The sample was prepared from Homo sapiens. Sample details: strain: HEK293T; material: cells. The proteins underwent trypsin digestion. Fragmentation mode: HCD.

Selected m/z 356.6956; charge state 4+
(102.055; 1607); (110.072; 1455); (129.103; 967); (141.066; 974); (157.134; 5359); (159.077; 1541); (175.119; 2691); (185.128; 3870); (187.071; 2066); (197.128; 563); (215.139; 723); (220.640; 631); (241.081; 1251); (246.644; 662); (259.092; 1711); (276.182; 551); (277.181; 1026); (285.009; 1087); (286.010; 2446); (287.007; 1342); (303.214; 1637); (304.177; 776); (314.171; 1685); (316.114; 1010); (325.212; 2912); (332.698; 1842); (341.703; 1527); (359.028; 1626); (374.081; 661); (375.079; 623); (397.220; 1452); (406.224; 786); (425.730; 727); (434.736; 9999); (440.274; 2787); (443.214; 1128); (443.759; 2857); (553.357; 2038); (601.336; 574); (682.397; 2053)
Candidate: ALEELGEELHKR, probability 99%
Modifications: none
Calculated mass: 1422.7467 Da
Mass error: +4.6 ppm
Protein: Kinesin-like protein KIF7 (KIF7, Q2M1P5)
Location: 928-939
Stretches of unproven order: A1-L2
Assigned peaks: immonium E 102.06, immonium H 110.07, a2 157.13, internal-GE-CO 159.08, y1 175.12, b2 185.13, internal-GE 187.07, y3++ 220.64, internal-EE-H2O 241.08, internal-EE 259.09, y4++ 277.18, y2 303.21, b3 314.17, internal-GEE 316.11, y5-H2O++ 332.70, y5++ 341.70, y6-H2O++ 397.22, y6++ 406.22, y7-H2O++ 425.73, y7++ 434.74, y3 440.27, b4 443.21, y4 553.36, y5 682.40